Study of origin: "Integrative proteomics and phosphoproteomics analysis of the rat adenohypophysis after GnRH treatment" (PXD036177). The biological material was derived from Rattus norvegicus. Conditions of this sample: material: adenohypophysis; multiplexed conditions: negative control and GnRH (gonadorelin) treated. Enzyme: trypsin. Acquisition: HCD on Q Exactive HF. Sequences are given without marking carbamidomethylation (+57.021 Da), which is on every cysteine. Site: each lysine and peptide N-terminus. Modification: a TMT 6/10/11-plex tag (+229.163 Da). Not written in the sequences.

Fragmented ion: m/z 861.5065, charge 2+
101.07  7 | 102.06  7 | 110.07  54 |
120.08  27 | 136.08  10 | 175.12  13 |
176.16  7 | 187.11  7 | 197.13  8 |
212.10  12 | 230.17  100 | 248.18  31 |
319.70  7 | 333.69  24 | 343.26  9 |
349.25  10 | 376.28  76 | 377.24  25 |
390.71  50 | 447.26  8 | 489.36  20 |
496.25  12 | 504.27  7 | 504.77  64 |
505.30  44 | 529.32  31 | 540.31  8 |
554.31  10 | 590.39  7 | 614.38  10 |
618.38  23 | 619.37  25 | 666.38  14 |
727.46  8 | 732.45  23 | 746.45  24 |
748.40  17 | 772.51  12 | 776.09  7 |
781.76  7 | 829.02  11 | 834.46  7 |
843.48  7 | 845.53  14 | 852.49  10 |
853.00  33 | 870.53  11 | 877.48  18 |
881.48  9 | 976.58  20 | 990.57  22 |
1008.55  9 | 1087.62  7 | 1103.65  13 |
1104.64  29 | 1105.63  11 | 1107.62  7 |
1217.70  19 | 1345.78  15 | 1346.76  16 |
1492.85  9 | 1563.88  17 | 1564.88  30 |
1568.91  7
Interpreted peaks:
* 376.28 = y1
* 619.37 = y3
* 732.45 = y4
* 845.53 = y5
* 976.58 = y6
* 1104.64 = y7
* 1345.78 = y9
* 377.24 = b1
* 505.30 = b2
* 618.38 = b3
* 746.45 = b4
* 877.48 = b5
* 990.57 = b6
* 1103.65 = b7
* 1217.70 = b8
* 1346.76 = b9
* 1087.62 = y7-NH3
* 349.25 = a1
* 590.39 = a3
* 853.00 = prec-NH3^2
* 101.07 = imm. Q
* 102.06 = imm. E
* 120.08 = imm. F
* 230.17 = tag ion
Ranking:
1) FQIQMLLNEK (confidence 0.99)
Formula: C73[13C]8H134N16[15N]2O20S
Calculated monoisotopic mass: 1720.9952 Da
Cleavages seen: 9 of 9
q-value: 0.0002
Order not fixed by the main ion series: none